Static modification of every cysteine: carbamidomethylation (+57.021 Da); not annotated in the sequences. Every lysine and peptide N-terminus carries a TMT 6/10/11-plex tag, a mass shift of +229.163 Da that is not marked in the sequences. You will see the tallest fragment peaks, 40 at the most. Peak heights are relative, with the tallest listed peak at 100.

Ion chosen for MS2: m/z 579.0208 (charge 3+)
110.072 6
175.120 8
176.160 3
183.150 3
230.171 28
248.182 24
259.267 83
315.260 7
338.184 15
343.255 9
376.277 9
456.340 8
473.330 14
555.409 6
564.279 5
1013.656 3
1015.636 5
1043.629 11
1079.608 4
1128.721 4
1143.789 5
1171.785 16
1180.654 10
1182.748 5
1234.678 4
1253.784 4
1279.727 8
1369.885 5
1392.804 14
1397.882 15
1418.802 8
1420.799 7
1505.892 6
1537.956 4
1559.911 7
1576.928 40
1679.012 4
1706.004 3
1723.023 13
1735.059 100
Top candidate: LLVTSAKPEYR, firm, 99%
Error: -2.3 ppm; Bond coverage: 7 of 10; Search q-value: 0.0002; Protein: Minor teichoic acid biosynthesis protein GgaB (ggaB, P46918); Location: 658-668; Taxon: Bacillus subtilis; Observed mass: 1734.041 Da
Ions assigned: 1735.06 (precursor); 230.17 (cleaved tag); 1171.79 (b7); 338.18 (y2); 1397.88 (b9); 1392.80 (y10); 1180.65 (y8); 343.26 (b1); 1279.73 (y9); 456.34 (b2); 175.12 (y1); 315.26 (a1); 555.41 (b3); 564.28 (y4); 1143.79 (a7); 1369.89 (a9); 1079.61 (y7)

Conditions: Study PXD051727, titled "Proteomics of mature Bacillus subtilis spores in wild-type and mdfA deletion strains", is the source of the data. In terms of species, the sample is from Bacillus subtilis PY79. Recorded for this sample: strain: PY79; material: mature spores; extract: high pH reversed-phase peptide fraction; fraction: 7. Protease for the digest: trypsin. The instrument used was Orbitrap Fusion.